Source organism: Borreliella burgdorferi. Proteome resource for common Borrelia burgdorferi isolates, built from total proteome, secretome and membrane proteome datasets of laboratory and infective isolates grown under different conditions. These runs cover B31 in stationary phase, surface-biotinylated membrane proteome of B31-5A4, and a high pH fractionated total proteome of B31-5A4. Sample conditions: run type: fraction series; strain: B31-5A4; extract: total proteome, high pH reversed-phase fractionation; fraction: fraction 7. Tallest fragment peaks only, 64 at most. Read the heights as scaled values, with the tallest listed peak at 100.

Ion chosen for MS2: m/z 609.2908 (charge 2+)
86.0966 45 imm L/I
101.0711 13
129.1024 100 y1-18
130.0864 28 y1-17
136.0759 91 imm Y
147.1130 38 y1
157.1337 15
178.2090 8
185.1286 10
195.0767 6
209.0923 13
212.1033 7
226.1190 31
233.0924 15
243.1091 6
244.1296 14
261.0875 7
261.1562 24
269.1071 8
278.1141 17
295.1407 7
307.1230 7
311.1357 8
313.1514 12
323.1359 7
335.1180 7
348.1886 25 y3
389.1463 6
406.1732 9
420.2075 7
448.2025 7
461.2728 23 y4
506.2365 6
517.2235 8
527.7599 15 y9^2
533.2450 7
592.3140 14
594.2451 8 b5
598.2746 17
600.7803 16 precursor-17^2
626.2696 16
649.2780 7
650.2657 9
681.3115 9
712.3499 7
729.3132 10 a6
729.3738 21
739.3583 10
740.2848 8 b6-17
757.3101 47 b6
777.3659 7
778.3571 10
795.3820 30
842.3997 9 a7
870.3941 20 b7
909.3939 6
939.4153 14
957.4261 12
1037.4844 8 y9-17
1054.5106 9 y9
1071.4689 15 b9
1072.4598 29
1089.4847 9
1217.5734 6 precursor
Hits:
1. YIN[+0.9840]N[+0.9840]SYINSK [high]
PTMs: deamidation on N3 and deamidation on N4
Molecular formula: C54H80N12O20
Calculated monoisotopic mass: 1216.5612 Da
Matched intensity: 50%
Bonds covered: 5 of 9
Neutral mass: 1216.567 Da